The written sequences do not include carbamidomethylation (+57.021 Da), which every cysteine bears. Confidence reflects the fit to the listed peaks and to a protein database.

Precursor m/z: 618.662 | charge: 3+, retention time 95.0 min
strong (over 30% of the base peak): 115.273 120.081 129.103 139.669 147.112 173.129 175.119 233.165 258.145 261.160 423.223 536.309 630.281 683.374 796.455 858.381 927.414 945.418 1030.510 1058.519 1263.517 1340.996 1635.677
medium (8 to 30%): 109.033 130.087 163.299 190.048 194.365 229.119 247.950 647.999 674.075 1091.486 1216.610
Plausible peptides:
- SQREELDSILFLFEK (almost certain, 99%)
Mods: none
Chemical formula: C84H132N20O27
Bond coverage: 8 of 14
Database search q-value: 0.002
Source protein: Ral GTPase-activating protein subunit alpha-2 (RALGAPA2, Q2PPJ7)
Peak labels: y1 +K 147.11, y3 +FE 423.22, y4 +L 536.31, y5 +F 683.37, y6 +L 796.46, b5 630.28, b7 +LD 858.38, b8 +S 945.42, b9 +I 1058.52, y1-H2O 129.10, y1-NH3 130.09, y2-H2O 258.15, b8-H2O 927.41, a9 1030.51, int(LD) 229.12, int(LF-CO) 233.17, int(LF) 261.16, imm F 120.08

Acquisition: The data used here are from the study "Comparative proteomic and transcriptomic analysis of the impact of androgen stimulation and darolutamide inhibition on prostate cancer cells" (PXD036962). Sample from Homo sapiens. Conditions of this sample: strain: VCaP; material: prostate cancer cell line. Proteolytic enzyme: trypsin. MS/MS on Q Exactive Plus, fragmentation by HCD.